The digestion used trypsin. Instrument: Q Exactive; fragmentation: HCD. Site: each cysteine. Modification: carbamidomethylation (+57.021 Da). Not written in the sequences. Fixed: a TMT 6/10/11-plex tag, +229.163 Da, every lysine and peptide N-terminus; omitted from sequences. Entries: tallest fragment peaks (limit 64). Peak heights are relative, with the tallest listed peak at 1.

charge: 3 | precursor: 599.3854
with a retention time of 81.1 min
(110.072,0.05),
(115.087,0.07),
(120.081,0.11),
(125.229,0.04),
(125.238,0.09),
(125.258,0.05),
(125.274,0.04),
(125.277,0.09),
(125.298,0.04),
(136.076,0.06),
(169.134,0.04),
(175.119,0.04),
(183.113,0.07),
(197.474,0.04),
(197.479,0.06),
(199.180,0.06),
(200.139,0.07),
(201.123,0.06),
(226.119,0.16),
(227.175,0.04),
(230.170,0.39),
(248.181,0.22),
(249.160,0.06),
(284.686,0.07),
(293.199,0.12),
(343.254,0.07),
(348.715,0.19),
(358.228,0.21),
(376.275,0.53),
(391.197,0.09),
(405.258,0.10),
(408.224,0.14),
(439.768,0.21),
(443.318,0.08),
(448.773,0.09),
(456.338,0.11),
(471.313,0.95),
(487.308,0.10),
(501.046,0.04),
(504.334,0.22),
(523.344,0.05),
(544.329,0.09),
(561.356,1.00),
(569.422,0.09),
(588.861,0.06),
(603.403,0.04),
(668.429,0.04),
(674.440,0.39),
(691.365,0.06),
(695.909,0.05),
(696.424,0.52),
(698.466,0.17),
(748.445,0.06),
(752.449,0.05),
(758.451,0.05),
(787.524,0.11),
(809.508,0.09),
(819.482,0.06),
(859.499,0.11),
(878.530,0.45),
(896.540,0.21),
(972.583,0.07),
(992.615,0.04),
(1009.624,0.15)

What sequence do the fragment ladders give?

Precursor m/z = 599.3854, charge = 3+, neutral mass = 1795.134 Da.

y-ion ladder, read starting at the C-terminus, from H2O plus a proton (19.018):
y1 376.275: +357.257 = K(+229.16)
y2 504.334: +128.059 = Q
y3 561.356: +57.022 = G
y4 674.440: +113.084 = L/I
y5 787.524: +113.084 = L/I
End of the y ladder to MH+: 1008.62 = a gap of unknown composition

Reading from the N-terminal end, the b series starts at a proton (1.007):
b1 358.228: +357.221 = Q with the terminal +229.16
b2 471.313: +113.085 = L/I
b4 696.424: +225.111 = possibly P + Q (order not shown)
b5 809.508: +113.084 = L/I
b6 896.540: +87.032 = S
b7 1009.624: +113.084 = L/I

What the steps support is QL[gap 225.111]LSLLLGQK; they leave the rest open. L is written for L/I.

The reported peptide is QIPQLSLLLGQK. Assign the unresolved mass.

225.111 Da is PQ, whose residues add up to 225.111.
Total: 1795.134 Da calculated, 1795.134 Da from the precursor.

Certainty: secure
Matched peaks: 183.11 int(LS-H2O) | 199.18 int(LL-CO) | 201.12 int(LS) | 226.12 int(PQ) | 227.18 int(LL) | 230.17 tag ion | 358.23 b1 | 376.28 y1 | 443.32 a2 | 471.31 b2 | 487.31 y2-NH3 | 504.33 y2 | 544.33 y3-NH3 | 561.36 y3 | 668.43 a4 | 674.44 y4 | 696.42 b4 | 787.52 y5 | 809.51 b5 | 878.53 b6-H2O | 896.54 b6 | 1009.62 b7